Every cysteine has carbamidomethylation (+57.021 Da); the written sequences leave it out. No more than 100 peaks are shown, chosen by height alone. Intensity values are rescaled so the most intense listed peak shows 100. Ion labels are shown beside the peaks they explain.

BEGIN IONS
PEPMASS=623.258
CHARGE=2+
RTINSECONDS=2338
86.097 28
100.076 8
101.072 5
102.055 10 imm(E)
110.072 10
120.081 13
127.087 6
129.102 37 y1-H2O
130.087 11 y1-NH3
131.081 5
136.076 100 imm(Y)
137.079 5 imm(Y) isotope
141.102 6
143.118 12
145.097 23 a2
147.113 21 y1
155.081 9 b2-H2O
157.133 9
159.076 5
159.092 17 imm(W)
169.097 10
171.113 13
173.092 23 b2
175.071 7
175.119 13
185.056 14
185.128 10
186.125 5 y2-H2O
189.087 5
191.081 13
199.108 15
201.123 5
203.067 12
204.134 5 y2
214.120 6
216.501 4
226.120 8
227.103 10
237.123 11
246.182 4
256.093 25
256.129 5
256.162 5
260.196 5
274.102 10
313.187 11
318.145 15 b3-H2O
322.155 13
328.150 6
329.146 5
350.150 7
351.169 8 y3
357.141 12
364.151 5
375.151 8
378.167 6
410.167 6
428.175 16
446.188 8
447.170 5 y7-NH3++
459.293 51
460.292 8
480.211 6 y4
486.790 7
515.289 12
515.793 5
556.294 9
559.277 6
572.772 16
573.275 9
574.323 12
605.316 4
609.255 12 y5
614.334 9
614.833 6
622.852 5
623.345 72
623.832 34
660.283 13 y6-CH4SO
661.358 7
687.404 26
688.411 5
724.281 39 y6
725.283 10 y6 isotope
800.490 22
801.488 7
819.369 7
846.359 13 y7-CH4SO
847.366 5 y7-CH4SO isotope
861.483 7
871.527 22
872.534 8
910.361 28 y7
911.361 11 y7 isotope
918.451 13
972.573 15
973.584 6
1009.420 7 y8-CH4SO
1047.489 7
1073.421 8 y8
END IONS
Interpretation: ATYWDEEM(ox)GK
Match probability: 99%
Modifications: oxidation on M8; Protein: ferredoxin--NADP(+) reductase (Esi_0112_0005, D8LCX8); Protein positions: 184-193; Protein's organism: Ectocarpus siliculosus; Measured neutral mass: 1244.501 Da; Order taken from the database: A1-T2
Further peaks fit a co-eluting peptide: DSATAILDPSKK (2+, m/z 623.34): b2 (203.07) | b3 (274.10) | b4 (375.15) | b5 (446.19) | y4 (459.29) | y5 (574.32) | y6 (687.40) | y7 (800.49) | y8 (871.53) | y9 (972.57)

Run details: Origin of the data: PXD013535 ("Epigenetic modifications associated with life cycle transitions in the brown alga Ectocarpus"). Source organism: Ectocarpus siliculosus. The sample: strain: Ec32; material: histones from isolated nuclei; extract: acid-extracted histones, SDS-PAGE gel band, protease digest. Peptides were generated by digestion with trypsin. Setup: Q Exactive HF-X, HCD.